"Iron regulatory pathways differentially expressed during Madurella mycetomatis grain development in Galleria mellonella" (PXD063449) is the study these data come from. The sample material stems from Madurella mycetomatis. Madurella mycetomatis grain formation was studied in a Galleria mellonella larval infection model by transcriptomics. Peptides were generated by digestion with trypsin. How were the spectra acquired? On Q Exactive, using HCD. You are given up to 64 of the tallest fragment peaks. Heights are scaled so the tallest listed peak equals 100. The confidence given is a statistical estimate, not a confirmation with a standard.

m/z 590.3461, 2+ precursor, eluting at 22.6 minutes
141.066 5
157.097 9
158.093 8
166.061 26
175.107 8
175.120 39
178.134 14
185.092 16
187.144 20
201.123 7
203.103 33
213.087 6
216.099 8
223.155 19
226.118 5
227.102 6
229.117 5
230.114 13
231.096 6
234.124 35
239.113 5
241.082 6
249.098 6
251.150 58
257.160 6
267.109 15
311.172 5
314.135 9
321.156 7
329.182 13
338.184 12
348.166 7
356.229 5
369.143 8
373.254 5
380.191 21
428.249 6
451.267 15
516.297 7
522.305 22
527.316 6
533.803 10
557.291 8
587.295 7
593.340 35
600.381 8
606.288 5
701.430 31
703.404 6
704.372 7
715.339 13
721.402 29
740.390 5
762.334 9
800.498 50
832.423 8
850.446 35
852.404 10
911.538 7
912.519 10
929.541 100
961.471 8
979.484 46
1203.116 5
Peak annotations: 929.541 y8; 251.150 b2; 800.498 y7; 175.120 y1; 701.430 y6; 380.191 b3; 223.155 a2; 329.182 internal-VTQ; 912.519 y8-NH3; 533.803 y9(2+); 158.093 y1-NH3; 600.381 y5; 911.538 y8-H2O; 428.249 internal-VTQV; 257.160 y2-NH3; 311.172 internal-VTQ-H2O; 356.229 y3-NH3; 373.254 y3
Rank 1: LHEVTQVVVR, confident
Modified residues: none
Chemical formula: C52H90N16O15
Monoisotopic mass: 1178.6772 Da
Taxon: Madurella mycetomatis
Order not shown by the fragments: Q6-V7